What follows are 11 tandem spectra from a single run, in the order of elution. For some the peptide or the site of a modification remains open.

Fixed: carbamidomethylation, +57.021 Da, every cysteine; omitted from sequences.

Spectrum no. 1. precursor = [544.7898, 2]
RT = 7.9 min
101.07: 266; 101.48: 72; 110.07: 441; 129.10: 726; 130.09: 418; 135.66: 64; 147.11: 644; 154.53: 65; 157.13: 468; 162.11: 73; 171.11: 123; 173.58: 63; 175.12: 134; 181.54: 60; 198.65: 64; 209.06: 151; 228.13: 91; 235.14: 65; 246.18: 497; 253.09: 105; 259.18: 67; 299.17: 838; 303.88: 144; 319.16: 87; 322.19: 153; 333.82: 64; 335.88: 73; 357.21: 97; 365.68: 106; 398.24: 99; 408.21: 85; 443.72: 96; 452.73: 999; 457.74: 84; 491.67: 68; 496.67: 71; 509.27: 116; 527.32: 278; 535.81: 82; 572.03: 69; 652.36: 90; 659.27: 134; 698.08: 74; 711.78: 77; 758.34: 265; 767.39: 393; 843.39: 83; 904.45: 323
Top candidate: AIHDKDYVK, fairly high, 90%
Mods: none
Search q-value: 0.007
Peaks accounted for: y1 = 147.11; y2 = 246.18; y5 = 652.36; y6 = 767.39; y7 = 904.45; y7²⁺ = 452.73; y8²⁺ = 509.27; b3 = 322.19; b7 = 843.39; y1-H2O = 129.10; y1-NH3 = 130.09; y7-H2O²⁺ = 443.72; a2 = 157.13; int HD = 253.09; immonium H = 110.07

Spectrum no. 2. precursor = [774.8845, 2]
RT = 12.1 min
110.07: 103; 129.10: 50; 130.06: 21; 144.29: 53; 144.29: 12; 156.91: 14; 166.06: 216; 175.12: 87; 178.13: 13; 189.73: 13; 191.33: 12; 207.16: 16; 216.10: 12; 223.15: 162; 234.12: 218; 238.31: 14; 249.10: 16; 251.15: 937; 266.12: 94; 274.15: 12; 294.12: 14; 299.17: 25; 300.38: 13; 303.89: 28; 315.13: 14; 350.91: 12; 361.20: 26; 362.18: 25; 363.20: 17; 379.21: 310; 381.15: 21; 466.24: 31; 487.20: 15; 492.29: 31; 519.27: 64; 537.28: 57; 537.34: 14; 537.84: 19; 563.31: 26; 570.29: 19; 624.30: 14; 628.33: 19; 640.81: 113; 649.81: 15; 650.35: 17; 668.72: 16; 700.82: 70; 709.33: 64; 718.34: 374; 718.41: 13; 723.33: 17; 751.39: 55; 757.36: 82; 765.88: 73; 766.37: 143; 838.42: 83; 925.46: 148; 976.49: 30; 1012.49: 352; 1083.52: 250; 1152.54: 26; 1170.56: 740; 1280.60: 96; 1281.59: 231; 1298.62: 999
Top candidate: LHQSASSSTSSLSTR, high, 99%
Mods: none
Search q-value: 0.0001
Peaks accounted for: y1 = 175.12; y3 = 363.20; y5 = 563.31; y6 = 650.35; y7 = 751.39; y8 = 838.42; y9 = 925.46; y10 = 1012.49; y11 = 1083.52; y12 = 1170.56; y13 = 1298.62; y13²⁺ = 649.81; y14²⁺ = 718.34; b2 = 251.15; b3 = 379.21; b4 = 466.24; b5 = 537.28; b6 = 624.30; y12-H2O = 1152.54; y13-H2O = 1280.60; y13-NH3 = 1281.59; y13-H2O²⁺ = 640.81; y14-H2O²⁺ = 709.33; b3-H2O = 361.20; b3-NH3 = 362.18; b5-H2O = 519.27; a2 = 223.15; precursor-H2O²⁺ = 765.88; precursor-NH3²⁺ = 766.37; int QS = 216.10; int HQ = 266.12; immonium H = 110.07

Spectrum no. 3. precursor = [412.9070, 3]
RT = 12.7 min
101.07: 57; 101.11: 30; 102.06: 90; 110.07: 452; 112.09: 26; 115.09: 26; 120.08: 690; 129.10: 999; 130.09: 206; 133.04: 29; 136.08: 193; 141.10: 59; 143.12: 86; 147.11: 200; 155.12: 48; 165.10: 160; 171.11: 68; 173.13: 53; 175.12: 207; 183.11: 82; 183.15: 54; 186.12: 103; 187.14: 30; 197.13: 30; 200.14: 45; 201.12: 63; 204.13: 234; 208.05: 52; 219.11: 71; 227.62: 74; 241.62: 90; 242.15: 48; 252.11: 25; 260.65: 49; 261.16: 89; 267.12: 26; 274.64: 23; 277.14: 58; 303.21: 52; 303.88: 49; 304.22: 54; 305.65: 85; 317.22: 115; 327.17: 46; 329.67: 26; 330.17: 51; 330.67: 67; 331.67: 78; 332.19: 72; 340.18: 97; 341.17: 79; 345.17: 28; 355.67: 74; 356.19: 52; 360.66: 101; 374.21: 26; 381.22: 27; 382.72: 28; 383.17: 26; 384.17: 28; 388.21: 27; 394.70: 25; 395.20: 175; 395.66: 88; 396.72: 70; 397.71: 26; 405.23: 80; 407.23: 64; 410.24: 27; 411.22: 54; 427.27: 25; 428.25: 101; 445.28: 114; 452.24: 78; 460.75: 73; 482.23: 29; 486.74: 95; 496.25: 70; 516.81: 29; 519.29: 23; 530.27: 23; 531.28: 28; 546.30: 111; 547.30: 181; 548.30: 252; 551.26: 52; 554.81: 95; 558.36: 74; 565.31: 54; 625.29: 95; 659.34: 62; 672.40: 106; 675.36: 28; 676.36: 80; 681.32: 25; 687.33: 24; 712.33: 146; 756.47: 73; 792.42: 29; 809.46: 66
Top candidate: KAVEHNIQIGK, high, 99%
Mods: none
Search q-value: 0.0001
Peaks accounted for: y1 = 147.11; y2 = 204.13; y3 = 317.22; y4 = 445.28; y5 = 558.36; y6 = 672.40; y7 = 809.46; y7²⁺ = 405.23; y9²⁺ = 519.29; y10²⁺ = 554.81; b2 = 200.14; b4 = 428.25; b5 = 565.31; b6²⁺ = 340.18; b7²⁺ = 396.72; b8²⁺ = 460.75; y1-H2O = 129.10; y1-NH3 = 130.09; y2-H2O = 186.12; y4-H2O = 427.27; y10-NH3²⁺ = 546.30; b2-NH3 = 183.11; b3-H2O²⁺ = 141.10; b4-H2O = 410.24; b4-NH3 = 411.22; b5-H2O = 547.30; b5-NH3²⁺ = 274.64; b6-NH3²⁺ = 331.67; b7-NH3²⁺ = 388.21; b8-NH3²⁺ = 452.24; a1 = 101.11; precursor-NH3³⁺ = 407.23; int NIQ = 356.19; immonium Q = 101.07; immonium E = 102.06; immonium H = 110.07
Likely interfering peptide: RMGHAGAIIAGGK/3 at m/z 413.56, with y3 = 261.16; y4 = 332.19; b3 = 345.17; b4 = 482.23; b7 = 681.32

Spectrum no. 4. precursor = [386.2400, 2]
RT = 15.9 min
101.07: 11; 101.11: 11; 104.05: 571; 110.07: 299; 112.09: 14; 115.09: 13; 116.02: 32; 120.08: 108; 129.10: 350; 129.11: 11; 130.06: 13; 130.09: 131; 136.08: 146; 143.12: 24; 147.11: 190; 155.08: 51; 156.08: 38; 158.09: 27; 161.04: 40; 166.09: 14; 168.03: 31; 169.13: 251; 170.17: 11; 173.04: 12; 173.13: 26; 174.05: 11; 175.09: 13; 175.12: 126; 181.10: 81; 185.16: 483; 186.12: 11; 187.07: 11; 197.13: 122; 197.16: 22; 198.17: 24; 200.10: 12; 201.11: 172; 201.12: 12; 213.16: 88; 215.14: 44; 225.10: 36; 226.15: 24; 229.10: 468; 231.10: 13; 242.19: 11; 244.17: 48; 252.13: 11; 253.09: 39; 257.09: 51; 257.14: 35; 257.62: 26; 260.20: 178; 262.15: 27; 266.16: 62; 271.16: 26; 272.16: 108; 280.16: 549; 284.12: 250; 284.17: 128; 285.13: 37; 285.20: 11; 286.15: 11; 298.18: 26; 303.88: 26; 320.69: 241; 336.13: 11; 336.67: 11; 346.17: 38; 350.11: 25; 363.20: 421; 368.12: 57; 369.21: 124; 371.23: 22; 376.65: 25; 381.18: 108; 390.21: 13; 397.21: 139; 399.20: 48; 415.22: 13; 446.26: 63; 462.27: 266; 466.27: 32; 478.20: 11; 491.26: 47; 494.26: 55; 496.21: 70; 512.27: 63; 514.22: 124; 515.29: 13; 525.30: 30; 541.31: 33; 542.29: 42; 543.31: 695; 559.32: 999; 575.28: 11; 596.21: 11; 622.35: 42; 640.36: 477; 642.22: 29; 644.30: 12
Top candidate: VIPVTSR, medium, 80%; or something else, very low, 20%
Peaks accounted for: y1 = 175.12; y2 = 262.15; y3 = 363.20; y4 = 462.27; y5 = 559.32; y5²⁺ = 280.16; b2 = 213.16; y1-NH3 = 158.09; y3-NH3 = 346.17; y5-H2O = 541.31; y5-NH3 = 542.29; y5-H2O²⁺ = 271.16; a2 = 185.16; int PVT = 298.18; immonium R-NH3 = 112.09

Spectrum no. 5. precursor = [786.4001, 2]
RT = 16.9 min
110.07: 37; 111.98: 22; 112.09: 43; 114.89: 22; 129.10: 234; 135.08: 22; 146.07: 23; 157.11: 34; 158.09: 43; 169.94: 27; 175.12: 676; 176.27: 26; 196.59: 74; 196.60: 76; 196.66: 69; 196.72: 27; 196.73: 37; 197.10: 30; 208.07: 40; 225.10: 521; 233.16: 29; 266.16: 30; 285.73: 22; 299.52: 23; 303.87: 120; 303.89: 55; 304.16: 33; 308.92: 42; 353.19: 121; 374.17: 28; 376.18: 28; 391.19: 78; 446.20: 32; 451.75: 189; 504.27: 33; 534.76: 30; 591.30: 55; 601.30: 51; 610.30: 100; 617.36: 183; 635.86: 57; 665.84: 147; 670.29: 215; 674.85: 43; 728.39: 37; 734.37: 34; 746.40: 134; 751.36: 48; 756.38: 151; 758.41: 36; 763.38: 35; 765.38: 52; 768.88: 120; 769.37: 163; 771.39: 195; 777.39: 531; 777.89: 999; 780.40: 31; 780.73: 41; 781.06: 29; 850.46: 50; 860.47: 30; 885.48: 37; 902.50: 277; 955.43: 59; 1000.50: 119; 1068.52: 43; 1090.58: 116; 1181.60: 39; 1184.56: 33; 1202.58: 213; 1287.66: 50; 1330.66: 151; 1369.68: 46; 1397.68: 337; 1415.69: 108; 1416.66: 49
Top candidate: unassigned

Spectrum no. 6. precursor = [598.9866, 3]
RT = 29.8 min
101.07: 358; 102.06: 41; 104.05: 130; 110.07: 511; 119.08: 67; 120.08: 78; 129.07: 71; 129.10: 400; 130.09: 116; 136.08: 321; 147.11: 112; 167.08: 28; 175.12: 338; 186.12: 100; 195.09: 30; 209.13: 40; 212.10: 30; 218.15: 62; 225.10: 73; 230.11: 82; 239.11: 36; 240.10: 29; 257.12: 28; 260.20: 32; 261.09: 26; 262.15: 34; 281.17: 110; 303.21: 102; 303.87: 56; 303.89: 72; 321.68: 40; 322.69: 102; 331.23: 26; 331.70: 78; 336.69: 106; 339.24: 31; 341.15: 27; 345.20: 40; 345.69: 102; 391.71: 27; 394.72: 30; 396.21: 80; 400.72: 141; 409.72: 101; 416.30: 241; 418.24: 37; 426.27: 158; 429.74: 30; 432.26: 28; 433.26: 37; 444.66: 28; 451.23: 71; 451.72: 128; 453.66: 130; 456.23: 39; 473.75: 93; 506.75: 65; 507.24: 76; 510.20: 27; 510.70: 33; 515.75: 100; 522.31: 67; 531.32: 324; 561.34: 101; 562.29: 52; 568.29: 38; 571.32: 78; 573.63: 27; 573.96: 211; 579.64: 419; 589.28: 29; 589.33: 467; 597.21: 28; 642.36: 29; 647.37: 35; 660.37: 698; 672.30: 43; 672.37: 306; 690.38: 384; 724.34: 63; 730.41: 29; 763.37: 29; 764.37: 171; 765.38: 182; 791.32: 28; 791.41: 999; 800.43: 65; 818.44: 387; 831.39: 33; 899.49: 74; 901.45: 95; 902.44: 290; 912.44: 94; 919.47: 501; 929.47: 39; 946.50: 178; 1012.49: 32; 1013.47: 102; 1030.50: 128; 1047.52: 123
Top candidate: unidentified

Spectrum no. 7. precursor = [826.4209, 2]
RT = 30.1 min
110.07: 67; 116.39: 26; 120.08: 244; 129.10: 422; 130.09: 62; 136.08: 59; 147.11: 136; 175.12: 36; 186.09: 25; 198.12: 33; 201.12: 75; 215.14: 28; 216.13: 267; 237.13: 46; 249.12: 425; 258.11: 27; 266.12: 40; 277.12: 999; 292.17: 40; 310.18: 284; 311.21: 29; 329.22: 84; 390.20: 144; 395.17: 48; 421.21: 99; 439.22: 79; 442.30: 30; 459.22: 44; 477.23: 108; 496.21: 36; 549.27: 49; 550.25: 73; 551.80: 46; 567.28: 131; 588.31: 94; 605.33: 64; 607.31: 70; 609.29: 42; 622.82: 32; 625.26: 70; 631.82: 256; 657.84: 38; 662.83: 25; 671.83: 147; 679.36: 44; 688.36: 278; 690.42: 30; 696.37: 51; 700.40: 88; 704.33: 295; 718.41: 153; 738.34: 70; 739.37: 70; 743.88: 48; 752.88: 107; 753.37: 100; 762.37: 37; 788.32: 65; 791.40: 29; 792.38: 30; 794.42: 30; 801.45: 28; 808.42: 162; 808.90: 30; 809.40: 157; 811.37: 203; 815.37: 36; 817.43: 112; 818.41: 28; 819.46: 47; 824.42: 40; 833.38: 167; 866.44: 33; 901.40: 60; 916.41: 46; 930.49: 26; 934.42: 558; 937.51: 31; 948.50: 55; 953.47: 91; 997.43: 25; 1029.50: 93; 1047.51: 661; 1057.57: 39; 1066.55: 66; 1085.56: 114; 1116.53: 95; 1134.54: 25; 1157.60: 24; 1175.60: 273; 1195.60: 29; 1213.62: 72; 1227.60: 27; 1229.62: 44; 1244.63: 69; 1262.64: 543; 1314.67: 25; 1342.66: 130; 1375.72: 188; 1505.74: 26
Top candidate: FEISKLTEHQEYK, high, 99%
Mods: none
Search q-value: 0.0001
Peaks accounted for: y1 = 147.11; y2 = 310.18; y3 = 439.22; y4 = 567.28; y5 = 704.33; y6 = 833.38; y7 = 934.42; y8 = 1047.51; y9 = 1175.60; y9²⁺ = 588.31; y10 = 1262.64; y10²⁺ = 631.82; y11 = 1375.72; y11²⁺ = 688.36; y12²⁺ = 752.88; b2 = 277.12; b3 = 390.20; b4 = 477.23; b5 = 605.33; b6 = 718.41; b7 = 819.46; b8 = 948.50; b9 = 1085.56; b10 = 1213.62; b10²⁺ = 607.31; b11 = 1342.66; b11²⁺ = 671.83; b12²⁺ = 753.37; y1-H2O = 129.10; y1-NH3 = 130.09; y2-H2O = 292.17; y3-H2O = 421.21; y4-H2O = 549.27; y4-NH3 = 550.25; y6-H2O = 815.37; y7-H2O = 916.41; y8-H2O = 1029.50; y9-H2O = 1157.60; y10-H2O = 1244.63; y10-H2O²⁺ = 622.82; y11-H2O²⁺ = 679.36; y12-H2O²⁺ = 743.88; b4-H2O = 459.22; b6-H2O = 700.40; b7-H2O = 801.45; b8-H2O = 930.49; b10-H2O = 1195.60; b11-H2O²⁺ = 662.83; a2 = 249.12; a6 = 690.42; a9 = 1057.57; a11 = 1314.67; int SK-H2O = 198.12; int IS = 201.12; int LT = 215.14; int SK = 216.13; int QE = 258.11; int HQ = 266.12; int ISK-H2O = 311.21; int ISK = 329.22; int EHQ = 395.17; int ISKL = 442.30; int TEHQ = 496.21; immonium H = 110.07; immonium F = 120.08; immonium Y = 136.08

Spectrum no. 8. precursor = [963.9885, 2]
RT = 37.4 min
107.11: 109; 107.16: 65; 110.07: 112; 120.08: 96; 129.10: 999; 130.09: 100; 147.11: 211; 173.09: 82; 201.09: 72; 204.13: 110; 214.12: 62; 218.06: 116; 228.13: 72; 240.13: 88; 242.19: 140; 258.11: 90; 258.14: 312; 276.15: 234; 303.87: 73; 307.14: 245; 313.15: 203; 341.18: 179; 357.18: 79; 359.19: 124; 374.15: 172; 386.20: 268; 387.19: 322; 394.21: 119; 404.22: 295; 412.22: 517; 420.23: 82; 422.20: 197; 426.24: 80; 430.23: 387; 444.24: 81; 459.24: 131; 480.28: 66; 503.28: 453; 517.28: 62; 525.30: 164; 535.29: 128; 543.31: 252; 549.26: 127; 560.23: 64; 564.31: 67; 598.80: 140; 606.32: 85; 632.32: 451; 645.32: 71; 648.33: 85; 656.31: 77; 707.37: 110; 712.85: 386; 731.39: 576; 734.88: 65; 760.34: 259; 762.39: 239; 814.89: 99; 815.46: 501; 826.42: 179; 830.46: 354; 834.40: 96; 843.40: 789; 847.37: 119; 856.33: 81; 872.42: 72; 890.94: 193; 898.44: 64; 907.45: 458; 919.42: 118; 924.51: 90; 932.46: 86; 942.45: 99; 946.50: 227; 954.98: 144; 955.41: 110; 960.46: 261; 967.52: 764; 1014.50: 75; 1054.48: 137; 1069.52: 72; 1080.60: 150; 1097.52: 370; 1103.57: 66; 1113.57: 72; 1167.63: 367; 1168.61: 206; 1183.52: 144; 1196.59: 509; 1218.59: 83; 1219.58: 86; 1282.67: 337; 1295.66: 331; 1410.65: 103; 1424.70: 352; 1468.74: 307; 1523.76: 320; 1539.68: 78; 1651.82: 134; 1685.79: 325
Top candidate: IKGCWDSIHVVEVQEK, high, 99%
Mods: only the fixed ones
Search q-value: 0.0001
Peaks accounted for: y1 = 147.11; y2 = 276.15; y3 = 404.22; y4 = 503.28; y5 = 632.32; y6 = 731.39; y7 = 830.46; y8 = 967.52; y9 = 1080.60; y10 = 1167.63; y11 = 1282.67; y12 = 1468.74; y12²⁺ = 734.88; y13²⁺ = 814.89; y14 = 1685.79; y14²⁺ = 843.40; y15²⁺ = 907.45; b2 = 242.19; b4 = 459.24; b5 = 645.32; b6 = 760.34; b7 = 847.37; b8 = 960.46; b9 = 1097.52; b9²⁺ = 549.26; b10 = 1196.59; b10²⁺ = 598.80; b11 = 1295.66; b11²⁺ = 648.33; b12 = 1424.70; b12²⁺ = 712.85; b13 = 1523.76; b13²⁺ = 762.39; b14 = 1651.82; b14²⁺ = 826.42; b15²⁺ = 890.94; y1-H2O = 129.10; y1-NH3 = 130.09; y2-H2O = 258.14; y3-H2O = 386.20; y3-NH3 = 387.19; y14-H2O²⁺ = 834.40; y15-H2O²⁺ = 898.44; b8-H2O = 942.45; a8 = 932.46; a9 = 1069.52; precursor-H2O²⁺ = 954.98; int GC = 218.06; int VQ = 228.13; int QE = 258.11; int EVQ = 357.18; immonium H = 110.07

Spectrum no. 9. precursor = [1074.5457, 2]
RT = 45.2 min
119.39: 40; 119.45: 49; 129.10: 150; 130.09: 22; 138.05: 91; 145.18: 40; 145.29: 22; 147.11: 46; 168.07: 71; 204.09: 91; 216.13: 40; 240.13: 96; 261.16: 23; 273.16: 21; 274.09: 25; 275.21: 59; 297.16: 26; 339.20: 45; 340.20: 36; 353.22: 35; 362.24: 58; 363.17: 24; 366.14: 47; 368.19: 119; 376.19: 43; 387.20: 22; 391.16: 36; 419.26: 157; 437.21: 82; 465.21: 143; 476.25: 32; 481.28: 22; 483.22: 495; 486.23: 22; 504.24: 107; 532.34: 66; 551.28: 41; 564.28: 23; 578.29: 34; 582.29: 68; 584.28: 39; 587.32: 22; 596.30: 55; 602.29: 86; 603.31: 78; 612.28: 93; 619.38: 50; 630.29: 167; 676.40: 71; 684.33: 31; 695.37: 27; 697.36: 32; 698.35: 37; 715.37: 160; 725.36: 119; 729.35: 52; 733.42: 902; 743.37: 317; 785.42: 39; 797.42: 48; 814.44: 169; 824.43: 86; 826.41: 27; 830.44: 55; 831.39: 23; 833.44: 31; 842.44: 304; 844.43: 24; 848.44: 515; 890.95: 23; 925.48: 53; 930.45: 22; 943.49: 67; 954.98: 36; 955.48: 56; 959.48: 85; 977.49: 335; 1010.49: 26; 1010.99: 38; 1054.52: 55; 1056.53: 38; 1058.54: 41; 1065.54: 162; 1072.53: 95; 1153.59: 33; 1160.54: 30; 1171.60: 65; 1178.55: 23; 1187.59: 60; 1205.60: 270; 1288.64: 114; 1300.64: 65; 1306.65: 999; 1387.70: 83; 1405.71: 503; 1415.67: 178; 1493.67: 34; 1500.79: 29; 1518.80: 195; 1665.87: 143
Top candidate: not identified

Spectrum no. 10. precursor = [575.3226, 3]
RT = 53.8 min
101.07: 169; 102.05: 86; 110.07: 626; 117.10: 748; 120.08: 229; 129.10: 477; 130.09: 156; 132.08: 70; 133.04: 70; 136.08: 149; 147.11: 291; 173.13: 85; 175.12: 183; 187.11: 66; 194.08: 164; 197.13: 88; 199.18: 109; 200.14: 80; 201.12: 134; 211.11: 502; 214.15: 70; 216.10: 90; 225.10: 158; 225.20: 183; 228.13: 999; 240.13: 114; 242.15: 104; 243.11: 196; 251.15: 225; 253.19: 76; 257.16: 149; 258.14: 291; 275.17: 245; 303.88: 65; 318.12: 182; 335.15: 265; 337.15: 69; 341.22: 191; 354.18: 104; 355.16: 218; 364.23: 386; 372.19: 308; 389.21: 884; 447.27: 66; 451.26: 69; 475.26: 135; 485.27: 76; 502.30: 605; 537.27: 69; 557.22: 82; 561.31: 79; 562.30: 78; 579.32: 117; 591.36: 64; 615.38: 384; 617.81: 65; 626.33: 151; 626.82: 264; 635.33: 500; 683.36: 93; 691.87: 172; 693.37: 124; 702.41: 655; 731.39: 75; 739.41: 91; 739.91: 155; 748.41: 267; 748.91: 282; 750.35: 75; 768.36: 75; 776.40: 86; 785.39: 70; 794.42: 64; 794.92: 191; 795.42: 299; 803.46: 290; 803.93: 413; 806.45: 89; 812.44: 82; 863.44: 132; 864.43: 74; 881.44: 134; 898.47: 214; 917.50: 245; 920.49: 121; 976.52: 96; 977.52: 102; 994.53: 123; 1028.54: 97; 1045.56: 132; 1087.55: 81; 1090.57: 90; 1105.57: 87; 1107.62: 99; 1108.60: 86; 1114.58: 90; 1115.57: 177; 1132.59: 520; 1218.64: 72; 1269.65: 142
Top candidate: no peptide assigned

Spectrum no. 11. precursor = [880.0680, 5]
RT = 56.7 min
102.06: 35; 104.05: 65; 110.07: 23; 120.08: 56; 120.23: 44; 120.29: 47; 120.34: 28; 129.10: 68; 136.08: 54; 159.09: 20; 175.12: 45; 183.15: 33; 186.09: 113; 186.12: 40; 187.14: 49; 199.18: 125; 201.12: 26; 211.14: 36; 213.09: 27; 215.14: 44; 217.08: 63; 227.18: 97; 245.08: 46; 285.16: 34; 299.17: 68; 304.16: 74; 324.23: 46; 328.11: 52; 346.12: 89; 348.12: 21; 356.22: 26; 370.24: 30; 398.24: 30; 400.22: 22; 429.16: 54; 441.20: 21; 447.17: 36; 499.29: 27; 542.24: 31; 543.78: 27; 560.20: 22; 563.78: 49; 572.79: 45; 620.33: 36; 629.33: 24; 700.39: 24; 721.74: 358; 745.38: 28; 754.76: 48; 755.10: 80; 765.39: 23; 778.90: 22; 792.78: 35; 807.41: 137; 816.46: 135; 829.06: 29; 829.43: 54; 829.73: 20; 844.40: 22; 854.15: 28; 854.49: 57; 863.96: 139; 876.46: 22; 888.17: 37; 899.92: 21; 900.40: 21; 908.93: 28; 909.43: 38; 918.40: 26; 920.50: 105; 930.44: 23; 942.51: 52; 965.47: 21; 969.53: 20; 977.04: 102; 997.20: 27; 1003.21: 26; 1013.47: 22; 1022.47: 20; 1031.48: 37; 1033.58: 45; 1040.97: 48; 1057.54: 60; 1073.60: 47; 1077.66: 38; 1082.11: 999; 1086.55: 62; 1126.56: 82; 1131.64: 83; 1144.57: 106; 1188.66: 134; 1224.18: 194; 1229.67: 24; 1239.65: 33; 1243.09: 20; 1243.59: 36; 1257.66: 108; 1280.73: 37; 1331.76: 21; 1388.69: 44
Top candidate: unidentified

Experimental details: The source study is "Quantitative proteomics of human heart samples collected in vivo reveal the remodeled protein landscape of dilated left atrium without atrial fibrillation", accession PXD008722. Taxonomy: Homo sapiens. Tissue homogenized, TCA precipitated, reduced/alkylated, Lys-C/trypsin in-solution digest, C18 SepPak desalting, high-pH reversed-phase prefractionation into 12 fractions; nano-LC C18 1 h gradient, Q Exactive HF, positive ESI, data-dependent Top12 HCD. Proteins were digested with trypsin. Fragmentation was done with HCD.